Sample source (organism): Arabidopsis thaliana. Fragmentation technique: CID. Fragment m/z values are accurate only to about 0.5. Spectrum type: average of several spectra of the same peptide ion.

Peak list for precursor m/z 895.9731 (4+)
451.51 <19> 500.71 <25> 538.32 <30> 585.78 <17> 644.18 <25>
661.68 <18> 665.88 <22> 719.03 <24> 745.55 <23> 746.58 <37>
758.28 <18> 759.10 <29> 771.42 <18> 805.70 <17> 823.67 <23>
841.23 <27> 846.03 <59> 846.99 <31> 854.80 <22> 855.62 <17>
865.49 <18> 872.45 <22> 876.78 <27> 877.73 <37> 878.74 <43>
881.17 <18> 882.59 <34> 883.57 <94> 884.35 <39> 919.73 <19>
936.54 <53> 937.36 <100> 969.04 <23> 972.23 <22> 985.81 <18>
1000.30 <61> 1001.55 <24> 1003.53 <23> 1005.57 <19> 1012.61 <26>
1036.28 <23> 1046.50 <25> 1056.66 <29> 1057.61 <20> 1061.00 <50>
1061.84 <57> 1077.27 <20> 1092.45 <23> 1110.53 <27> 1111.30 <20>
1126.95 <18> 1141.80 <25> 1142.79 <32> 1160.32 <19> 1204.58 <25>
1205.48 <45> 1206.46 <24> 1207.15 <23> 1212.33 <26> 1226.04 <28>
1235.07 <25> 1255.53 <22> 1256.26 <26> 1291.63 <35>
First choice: [iTRAQ8plex]-GLN[Deamidated]GVPDVIEC[Carbamidomethyl]SYVQSTITELPFFASK[iTRAQ8plex] (85%)
Chemical formula: C148[13C]14H254N36[15N]2O50S
Theoretical neutral mass: 3579.8632 Da
Intensity explained: 18%
Protein's organism: Arabidopsis thaliana
Marked peaks: y_2 at 538.32, b_5 at 746.58, y_14^2 at 936.54, b_15^2 at 969.04, y_6 at 1000.30, b_16^2 at 1012.61, y_16^2 at 1061.84, y_17^2 at 1141.80, b_21^2 at 1291.63